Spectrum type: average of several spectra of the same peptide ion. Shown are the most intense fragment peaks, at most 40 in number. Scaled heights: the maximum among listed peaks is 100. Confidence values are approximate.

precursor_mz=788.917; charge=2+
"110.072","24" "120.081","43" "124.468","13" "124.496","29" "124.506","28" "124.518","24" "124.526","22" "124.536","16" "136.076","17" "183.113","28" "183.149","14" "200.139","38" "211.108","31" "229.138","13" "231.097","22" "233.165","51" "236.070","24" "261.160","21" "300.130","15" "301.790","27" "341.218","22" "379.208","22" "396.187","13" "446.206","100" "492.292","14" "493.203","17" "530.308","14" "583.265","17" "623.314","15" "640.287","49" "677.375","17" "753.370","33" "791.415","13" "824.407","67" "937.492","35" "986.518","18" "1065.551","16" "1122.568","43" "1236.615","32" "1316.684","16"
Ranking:
#1 INLNGGAIALGHPLGC[+57.0215], probability 99%
Modified residues: carbamidomethylation on C16 | Chemical formula: C68H113N21O20S | Bond coverage: 10 of 15 | Protein's organism: Escherichia coli | Stretches of unproven order: I1-L3, G6-A7, P13-L14, G15-C16
Fragment ions: [(236.070, "y2"), (446.206, "y4"), (583.265, "y5"), (640.287, "y6"), (753.370, "y7"), (824.407, "y8"), (937.492, "y9"), (1065.551, "y11"), (1122.568, "y12"), (1236.615, "y13"), (341.218, "b3"), (211.108, "b2-NH3"), (623.314, "b7-NH3"), (200.139, "a2"), (300.130, "internal NGGA"), (379.208, "internal ALGH"), (110.072, "immonium H")]

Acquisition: Sample: Escherichia coli. Acquired with HCD fragmentation.